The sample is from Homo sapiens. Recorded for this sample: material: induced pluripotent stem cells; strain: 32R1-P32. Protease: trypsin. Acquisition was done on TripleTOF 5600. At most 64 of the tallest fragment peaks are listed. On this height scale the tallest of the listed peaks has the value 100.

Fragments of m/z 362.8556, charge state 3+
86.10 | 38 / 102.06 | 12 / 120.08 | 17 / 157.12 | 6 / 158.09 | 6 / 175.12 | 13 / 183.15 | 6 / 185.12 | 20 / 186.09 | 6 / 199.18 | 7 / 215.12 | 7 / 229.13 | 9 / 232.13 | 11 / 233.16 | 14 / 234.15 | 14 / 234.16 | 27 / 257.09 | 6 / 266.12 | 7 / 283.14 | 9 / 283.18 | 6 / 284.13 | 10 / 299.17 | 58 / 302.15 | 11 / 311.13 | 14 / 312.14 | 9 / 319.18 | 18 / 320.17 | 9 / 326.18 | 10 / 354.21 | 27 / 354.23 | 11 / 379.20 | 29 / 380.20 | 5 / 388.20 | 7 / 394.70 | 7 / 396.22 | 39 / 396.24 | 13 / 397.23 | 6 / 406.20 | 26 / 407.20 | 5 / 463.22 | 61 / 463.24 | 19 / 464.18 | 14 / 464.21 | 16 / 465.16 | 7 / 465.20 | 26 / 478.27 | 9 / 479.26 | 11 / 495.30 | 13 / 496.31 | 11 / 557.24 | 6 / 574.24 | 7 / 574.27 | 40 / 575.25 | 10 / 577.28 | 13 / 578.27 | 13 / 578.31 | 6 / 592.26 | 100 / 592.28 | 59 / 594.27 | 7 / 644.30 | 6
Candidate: IANPVEGSSGR, 99%
Modifications: none
Formula: C44H75N15O17
Monoisotopic mass: 1085.5465 Da
Backbone bonds with an ion: 7 of 10
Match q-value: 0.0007
Protein: Poly(rC)-binding protein 1 (PCBP1, Q15365)
Residues: 315-325
Fragment ions:
mz,ion
175.12,y_1
319.18,y_3
406.20,y_4
463.22,y_5
592.26,y_6
394.70,y_8²⁺
185.12,b_2
299.17,b_3
495.30,b_5
158.09,y_1-NH3
302.15,y_3-NH3
574.27,y_6-H2O
575.25,y_6-NH3
379.20,b_4-NH3
478.27,b_5-NH3
283.14,int. ANP
86.10,imm L/I
102.06,imm E